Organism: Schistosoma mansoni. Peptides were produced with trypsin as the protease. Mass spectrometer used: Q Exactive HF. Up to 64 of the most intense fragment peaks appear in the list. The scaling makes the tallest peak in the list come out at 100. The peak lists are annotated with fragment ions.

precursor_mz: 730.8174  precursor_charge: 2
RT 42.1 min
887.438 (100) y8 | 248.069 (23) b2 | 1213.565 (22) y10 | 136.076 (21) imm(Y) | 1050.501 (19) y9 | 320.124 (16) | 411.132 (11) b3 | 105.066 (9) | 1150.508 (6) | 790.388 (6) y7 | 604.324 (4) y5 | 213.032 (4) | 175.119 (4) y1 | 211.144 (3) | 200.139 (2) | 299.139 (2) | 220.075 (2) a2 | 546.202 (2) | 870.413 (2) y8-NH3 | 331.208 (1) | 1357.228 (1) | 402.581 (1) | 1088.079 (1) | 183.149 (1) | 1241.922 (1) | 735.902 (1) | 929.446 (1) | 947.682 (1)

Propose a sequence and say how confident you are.
- SC[Carbamidomethyl]YYPGEC[Carbamidomethyl]VVAR: 0.99